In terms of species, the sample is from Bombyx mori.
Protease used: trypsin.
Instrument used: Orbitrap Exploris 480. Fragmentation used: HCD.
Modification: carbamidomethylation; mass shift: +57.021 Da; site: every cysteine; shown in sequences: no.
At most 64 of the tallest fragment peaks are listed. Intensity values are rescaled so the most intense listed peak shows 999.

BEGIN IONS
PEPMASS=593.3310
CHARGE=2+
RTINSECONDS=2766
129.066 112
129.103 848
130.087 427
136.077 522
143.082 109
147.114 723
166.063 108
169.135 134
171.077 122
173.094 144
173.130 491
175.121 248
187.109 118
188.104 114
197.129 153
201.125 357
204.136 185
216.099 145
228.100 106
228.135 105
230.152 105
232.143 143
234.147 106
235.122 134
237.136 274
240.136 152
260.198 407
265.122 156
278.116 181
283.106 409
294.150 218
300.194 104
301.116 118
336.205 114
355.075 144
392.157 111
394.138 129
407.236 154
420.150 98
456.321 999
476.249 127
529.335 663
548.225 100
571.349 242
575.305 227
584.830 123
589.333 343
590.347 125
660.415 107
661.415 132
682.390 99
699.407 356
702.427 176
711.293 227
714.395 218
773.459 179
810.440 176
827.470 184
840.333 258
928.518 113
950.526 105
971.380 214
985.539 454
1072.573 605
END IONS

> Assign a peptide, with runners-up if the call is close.
ISGTQQDPVLK
Confidence in the match: 99%

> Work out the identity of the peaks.
129.103: y1-H2O, 130.087: y1-NH3, 147.114: y1, 173.130: a2, 201.125: b2, 230.152: a3, 240.136: b3-H2O, 260.198: y2, 456.321: y4, 571.349: y5, 699.407: y6, 810.440: y7-NH3, 827.470: y7, 928.518: y8, 985.539: y9, 1072.573: y10

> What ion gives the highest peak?
mz=456.321; ion=y4; description=the last 4 residues (PVLK), charge 1+

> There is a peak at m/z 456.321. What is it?
For m/z 456.321, the assignment is y4: the last 4 residues (PVLK), charge 1+.

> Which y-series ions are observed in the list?
y1, y2, y4, y5, y6, y7, y8, y9 and y10.